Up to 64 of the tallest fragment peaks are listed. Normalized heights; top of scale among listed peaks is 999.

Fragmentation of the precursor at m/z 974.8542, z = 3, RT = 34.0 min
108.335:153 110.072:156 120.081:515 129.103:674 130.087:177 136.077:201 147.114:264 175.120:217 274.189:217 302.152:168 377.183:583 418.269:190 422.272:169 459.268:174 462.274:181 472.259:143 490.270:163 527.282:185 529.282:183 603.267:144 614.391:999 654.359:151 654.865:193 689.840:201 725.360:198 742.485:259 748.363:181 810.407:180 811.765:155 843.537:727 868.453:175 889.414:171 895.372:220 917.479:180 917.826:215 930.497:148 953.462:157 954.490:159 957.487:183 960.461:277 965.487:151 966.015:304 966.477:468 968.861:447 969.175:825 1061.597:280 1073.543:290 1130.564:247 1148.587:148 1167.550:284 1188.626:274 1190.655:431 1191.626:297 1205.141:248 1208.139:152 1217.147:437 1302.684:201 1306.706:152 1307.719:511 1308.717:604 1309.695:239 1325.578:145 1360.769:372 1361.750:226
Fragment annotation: 147.114 is y1 +K, 418.269 is y4 +GTI, 614.391 is y6 +PV, 742.485 is y7 +K, 843.537 is y8 +T, 422.272 is y8^2+, 1061.597 is y9 +W[Dioxidation], 1190.655 is y10 +E, 1360.769 is y12 +GI, 1188.626 is y22^2+, 1217.147 is y23^2+ +G, 377.183 is b4, 490.270 is b5 +I, 689.840 is b14^2+, 725.360 is b15^2+ +A, 810.407 is b17^2+ +LG, 129.103 is y1-H2O, 130.087 is y1-NH3, 1208.139 is y23-H2O^2+, 302.152 is b3-H2O, 472.259 is b5-H2O, 529.282 is b6-H2O, 462.274 is a5, 968.861 is precursor-H2O^3+, 969.175 is precursor-NH3^3+, 120.081 is imm(F)
ID: ATFGIGPGDKATFDALGIEW[Dioxidation]TKPVGTIK
Estimated confidence: very likely
PTMs: dioxidation on W20 | Elemental formula: C134H208N32O41 | Calculated mass: 2921.5175 Da | Mass error: +8.0 ppm | Protein's organism: Methanococcus maripaludis | Neutral mass: 2921.541 Da | Residues the ladder does not order: A1-G4, P7-D14, P23-V24, G25-I27

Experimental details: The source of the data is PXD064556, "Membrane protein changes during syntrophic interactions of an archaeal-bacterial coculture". The study covers Nitratidesulfovibrio vulgaris str. Hildenborough and Methanococcus maripaludis S2. The sample: material: whole cells; medium: CCMA medium, anaerobic, 37 °C; time: stationary phase. Protein cleavage by trypsin. Acquisition details: instrument Orbitrap Exploris 480, fragmentation HCD.